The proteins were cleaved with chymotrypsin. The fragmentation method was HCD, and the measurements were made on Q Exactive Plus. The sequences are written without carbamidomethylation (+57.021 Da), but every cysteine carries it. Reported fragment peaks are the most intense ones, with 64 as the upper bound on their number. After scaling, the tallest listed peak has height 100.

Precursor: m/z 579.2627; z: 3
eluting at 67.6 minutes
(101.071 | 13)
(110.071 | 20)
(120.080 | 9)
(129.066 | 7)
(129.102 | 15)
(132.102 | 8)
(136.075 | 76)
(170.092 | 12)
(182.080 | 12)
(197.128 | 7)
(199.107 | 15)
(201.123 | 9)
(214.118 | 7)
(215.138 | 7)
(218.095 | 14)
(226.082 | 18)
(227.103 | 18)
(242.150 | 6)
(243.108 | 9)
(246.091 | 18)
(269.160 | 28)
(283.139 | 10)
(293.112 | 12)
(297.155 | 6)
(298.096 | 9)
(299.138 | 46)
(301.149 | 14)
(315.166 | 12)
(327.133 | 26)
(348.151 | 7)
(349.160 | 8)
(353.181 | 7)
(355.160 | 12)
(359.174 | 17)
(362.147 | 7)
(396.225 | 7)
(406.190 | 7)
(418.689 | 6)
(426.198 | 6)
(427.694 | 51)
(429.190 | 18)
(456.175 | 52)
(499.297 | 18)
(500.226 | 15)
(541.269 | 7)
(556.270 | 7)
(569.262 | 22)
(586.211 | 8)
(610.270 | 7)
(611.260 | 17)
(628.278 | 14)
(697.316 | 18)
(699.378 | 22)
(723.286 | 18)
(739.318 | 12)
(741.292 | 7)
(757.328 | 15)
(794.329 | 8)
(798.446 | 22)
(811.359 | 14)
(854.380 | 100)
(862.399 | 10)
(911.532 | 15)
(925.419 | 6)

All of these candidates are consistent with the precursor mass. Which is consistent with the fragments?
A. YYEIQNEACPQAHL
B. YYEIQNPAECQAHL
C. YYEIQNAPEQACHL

C

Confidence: 0.99
Peak labels: 132.102: y1+; 269.160: y2+; 429.190: y3+; 500.226: y4+; 757.328: y6+; 854.380: y7+; 427.694: y7++; 925.419: y8+; 327.133: b2+; 456.175: b3+; 569.262: b4+; 697.316: b5+; 811.359: b6+; 611.260: y5-NH3+; 739.318: y6-H2O+; 418.689: y7-H2O++; 794.329: b6-NH3+; 299.138: a2+; 199.107: int. PE-CO; 227.103: int. PE; 242.150: int. IQ; 243.108: int. QN; 283.139: int. NAP; 293.112: int. YE; 298.096: int. CH; 355.160: int. PEQ; 426.198: int. APEQ; 723.286: int. PEQACH; 101.071: imm(Q); 110.071: imm(H); 136.075: imm(Y)